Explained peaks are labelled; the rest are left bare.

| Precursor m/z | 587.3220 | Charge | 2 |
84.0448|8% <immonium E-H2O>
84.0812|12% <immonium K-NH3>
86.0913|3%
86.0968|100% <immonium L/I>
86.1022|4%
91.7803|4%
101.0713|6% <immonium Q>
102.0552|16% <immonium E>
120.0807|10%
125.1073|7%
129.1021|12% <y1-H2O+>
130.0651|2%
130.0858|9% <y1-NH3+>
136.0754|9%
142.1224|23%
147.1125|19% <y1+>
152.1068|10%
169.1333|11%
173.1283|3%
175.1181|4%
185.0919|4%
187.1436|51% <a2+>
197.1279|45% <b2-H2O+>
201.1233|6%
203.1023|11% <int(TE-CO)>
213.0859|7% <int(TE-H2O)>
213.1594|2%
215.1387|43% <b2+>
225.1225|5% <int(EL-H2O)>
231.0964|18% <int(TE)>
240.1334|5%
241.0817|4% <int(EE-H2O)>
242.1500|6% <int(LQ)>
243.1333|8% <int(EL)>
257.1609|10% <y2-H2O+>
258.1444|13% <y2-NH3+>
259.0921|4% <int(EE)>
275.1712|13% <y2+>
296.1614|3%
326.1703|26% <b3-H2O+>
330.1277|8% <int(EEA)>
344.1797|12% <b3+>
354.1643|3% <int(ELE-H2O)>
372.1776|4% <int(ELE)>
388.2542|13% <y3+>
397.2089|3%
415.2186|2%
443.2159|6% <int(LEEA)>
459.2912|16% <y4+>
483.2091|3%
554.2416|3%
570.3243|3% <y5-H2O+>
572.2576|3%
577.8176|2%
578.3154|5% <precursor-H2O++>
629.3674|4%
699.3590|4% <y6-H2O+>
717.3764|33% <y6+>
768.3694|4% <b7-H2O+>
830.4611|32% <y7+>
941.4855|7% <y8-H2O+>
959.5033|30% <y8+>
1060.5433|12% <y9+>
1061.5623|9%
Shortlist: {"LTELEEALQK": "99%"}
Modified residues: none
Theoretical neutral mass: 1172.6289 Da
Intensity explained: 82%
Bond coverage: 8 of 9
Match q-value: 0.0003

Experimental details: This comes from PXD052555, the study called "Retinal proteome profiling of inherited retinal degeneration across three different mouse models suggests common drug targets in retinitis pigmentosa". Sample from Mus musculus. Experimental condition: material: retina; genotype: Pde6b rd10 homozygous; health: retinitis pigmentosa model; time: postnatal day 38; setting: dark rearing to postnatal day 28, then cyclic light rearing for 9 days; sex: female. Digested with trypsin. The peptide ions were fragmented by HCD; the mass spectrometer was Q Exactive.